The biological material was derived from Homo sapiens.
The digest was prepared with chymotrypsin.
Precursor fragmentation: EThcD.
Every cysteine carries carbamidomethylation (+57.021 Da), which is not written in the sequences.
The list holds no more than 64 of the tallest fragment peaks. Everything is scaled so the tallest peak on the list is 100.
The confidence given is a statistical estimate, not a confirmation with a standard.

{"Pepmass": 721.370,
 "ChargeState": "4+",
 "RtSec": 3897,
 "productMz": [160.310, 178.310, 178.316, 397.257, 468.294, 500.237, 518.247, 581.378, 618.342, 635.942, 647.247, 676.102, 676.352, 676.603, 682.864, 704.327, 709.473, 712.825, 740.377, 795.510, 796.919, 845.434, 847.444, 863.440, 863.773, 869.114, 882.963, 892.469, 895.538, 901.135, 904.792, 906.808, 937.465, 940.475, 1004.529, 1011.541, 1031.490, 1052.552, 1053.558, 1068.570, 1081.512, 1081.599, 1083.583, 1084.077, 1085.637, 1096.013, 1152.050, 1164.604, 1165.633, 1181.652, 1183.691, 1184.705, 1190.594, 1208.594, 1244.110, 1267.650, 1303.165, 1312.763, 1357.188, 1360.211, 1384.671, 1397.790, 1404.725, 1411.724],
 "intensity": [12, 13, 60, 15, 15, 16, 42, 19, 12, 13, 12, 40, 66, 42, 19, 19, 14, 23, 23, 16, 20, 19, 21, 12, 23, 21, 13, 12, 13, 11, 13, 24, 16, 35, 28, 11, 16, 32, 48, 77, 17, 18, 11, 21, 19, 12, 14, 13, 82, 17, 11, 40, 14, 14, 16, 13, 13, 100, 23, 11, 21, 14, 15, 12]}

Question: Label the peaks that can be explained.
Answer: 1031.490 is y20^2; 1096.013 is y21^2 +E; 1004.529 is z10; 1190.594 is z12 +AD; 1404.725 is z14 +LT; 1152.050 is z22^2; 1208.594 is z23^2 +L; 1244.110 is z24^2 +A; 904.792 is z26^3 +KP; 863.440 is b26^3; 901.135 is b27^3 +L; 397.257 is c4; 468.294 is c5 +A; 581.378 is c6 +L; 709.473 is c7 +K; 895.538 is c9 +EG; 618.342 is c12^2 +NPE; 682.864 is c13^2 +E; 740.377 is c14^2 +D; 796.919 is c15^2 +L; 847.444 is c16^2 +T; 882.963 is c17^2 +A; 940.475 is c18^2 +D; 1267.650 is c25^2; 845.434 is c25^3; 1303.165 is c26^2 +A; 869.114 is c26^3; 906.808 is c27^3 +L; 863.773 is b26^3+i

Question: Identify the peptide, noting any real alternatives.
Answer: {"GPKPALKEGNPEEDLTADKANAQAAALY": "99%"}

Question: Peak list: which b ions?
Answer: b26 and b27.